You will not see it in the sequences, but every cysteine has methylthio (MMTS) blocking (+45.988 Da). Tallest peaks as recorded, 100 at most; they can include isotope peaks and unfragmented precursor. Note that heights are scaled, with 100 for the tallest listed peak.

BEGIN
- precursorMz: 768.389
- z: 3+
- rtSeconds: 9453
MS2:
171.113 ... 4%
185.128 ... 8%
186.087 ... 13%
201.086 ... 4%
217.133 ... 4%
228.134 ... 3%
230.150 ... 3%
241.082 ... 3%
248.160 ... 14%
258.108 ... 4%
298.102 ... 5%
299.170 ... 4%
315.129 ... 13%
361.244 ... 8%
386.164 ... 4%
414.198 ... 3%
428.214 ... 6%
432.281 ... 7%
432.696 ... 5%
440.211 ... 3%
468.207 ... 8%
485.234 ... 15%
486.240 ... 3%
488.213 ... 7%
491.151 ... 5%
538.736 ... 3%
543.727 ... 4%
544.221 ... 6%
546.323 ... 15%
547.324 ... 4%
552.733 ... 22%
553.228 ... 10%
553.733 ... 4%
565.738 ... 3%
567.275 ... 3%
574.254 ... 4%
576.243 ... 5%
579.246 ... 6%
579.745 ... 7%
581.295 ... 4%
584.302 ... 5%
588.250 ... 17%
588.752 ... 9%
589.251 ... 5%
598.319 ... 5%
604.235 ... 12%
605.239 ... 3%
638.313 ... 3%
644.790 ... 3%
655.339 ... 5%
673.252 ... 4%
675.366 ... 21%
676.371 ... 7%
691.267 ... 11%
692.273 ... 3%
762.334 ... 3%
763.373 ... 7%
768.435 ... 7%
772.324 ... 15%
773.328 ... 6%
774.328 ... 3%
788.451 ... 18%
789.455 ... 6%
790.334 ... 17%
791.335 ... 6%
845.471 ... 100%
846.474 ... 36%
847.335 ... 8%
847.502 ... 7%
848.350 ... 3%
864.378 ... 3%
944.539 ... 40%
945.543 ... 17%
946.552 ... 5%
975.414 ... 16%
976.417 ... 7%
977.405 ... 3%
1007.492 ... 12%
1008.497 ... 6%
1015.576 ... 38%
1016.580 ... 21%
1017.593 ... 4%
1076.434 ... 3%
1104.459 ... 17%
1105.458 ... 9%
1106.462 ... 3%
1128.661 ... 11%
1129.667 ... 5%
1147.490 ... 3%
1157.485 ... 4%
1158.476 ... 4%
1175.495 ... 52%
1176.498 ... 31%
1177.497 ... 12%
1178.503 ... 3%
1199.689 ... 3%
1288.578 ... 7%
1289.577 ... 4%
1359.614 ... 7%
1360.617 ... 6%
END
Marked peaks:
int(AV): 171.11
int(AI): 185.13
int(GQ): 186.09
int(EA): 201.09
int(AVG): 228.13
y(2)-18: 230.15
y(2): 248.16
int(QE): 258.11
int(NAI): 299.17
int(GQE): 315.13
y(3): 361.24
int(GQEA): 386.16
int(VGQE): 414.20
int(IENA): 428.21
y(4): 432.28
b(9)^2: 488.21
b(4): 491.15
b(10)-18^2: 543.73
b(10)-17^2: 544.22
y(5): 546.32
y(5) iso1: 547.32
b(10)^2: 552.73
a(5): 576.24
b(11)-18^2: 579.25
b(11)-18^2 iso1: 579.75
b(11)^2: 588.25
b(11)^2 iso1: 588.75
b(11)^2 iso2: 589.25
b(5): 604.24
b(5) iso1: 605.24
b(12)^2: 644.79
b(6)-18: 673.25
y(6): 675.37
y(6) iso1: 676.37
b(6): 691.27
b(6) iso1: 692.27
b(7)-18: 772.32
b(7)-18 iso1: 773.33
b(7)-18 iso2: 774.33
y(7): 788.45
y(7) iso1: 789.46
b(7): 790.33
b(7) iso1: 791.34
y(8): 845.47
y(8) iso1: 846.47
y(9): 944.54
y(9) iso1: 945.54
y(9) iso2: 946.55
b(9): 975.41
b(9) iso1: 976.42
y(10): 1015.58
y(10) iso1: 1016.58
b(10): 1104.46
b(10) iso1: 1105.46
b(10) iso2: 1106.46
y(11): 1128.66
y(11) iso1: 1129.67
b(11)-18: 1157.49
b(11): 1175.50
b(11) iso1: 1176.50
b(11) iso2: 1177.50
b(11) iso3: 1178.50
y(12): 1199.69
b(12): 1288.58
b(12) iso1: 1289.58
b(13): 1359.61
b(13) iso1: 1360.62
Proposed sequence: GFCHLSVGQEAIAVGIENAITK (prob. 99%)
Modifications: only the fixed ones | Theoretical neutral mass: 2302.1450 Da | Bonds covered: 16 of 21 | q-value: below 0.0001 | Taxon: Saccharomyces cerevisiae | Measured neutral mass: 2302.145 Da

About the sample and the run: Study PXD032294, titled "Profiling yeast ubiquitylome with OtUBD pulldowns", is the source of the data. Origin (species): Saccharomyces cerevisiae. The sample: material: whole cell lysate, affinity pulldown eluate; medium: YPD; time: mid-exponential phase. Proteins were cut into peptides with trypsin. Acquisition instrument: Q Exactive.